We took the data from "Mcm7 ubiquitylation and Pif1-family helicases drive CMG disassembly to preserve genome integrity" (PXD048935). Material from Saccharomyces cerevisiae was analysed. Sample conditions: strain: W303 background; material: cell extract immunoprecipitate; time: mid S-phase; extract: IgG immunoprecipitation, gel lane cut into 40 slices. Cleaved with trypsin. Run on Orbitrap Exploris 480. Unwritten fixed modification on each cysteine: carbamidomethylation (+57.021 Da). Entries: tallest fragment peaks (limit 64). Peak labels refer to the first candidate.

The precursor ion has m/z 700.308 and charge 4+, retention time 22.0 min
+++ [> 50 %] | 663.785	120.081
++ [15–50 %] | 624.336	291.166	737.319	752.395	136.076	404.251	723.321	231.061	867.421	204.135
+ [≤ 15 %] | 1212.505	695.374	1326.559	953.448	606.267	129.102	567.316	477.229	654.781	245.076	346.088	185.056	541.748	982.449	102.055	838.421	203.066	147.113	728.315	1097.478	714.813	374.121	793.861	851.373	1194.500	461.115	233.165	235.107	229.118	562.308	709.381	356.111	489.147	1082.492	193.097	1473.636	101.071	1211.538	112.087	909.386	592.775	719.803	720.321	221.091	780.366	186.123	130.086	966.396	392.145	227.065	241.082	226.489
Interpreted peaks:
* 102.055 = imm E
* 112.087 = imm R-NH3
* 120.081 = imm F
* 129.102 = y1-H2O
* 130.086 = y1-NH3
* 136.076 = imm Y
* 147.113 = y1
* 186.123 = y2-H2O
* 193.097 = int(GY-CO)
* 203.066 = int(DD-CO)
* 204.135 = y2
* 221.091 = int(GY)
* 227.065 = int(ED-H2O)
* 229.118 = int(ID)
* 231.061 = int(DD)
* 245.076 = int(ED)
* 291.166 = y3
* 346.088 = int(DDD)
* 356.111 = int(EDE-H2O)
* 374.121 = int(EDE)
* 392.145 = int(FED)
* 404.251 = y4
* 461.115 = int(DDDD)
* 477.229 = b7^2
* 489.147 = int(DEED)
* 541.748 = b8^2
* 562.308 = b4
* 567.316 = y5
* 606.267 = b9^2
* 624.336 = y6
* 654.781 = b10-H2O^2
* 663.785 = b10^2
* 695.374 = y7
* 709.381 = b5
* 728.315 = b11-H2O^2
* 737.319 = b11^2
* 752.395 = y8
* 793.861 = b12^2
* 838.421 = b6
* 851.373 = b13^2
* 867.421 = y9
* 953.448 = b7
* 966.396 = b15^2
* 982.449 = y10
* 1082.492 = b8
* 1097.478 = y11
* 1194.500 = b9-NH3
* 1211.538 = b9
* 1212.505 = y12
* 1326.559 = b10
* 1473.636 = b11
Ranked matches:
* RKYNFEDEEDFIDDDDGAGYISGK (0.99)
Formula: C121H172N30O47 | Calculated mass: 2797.1991 Da | Protein: DNA polymerase alpha-binding protein (CTF4, Q01454) | Order not shown by the fragments: R1-N4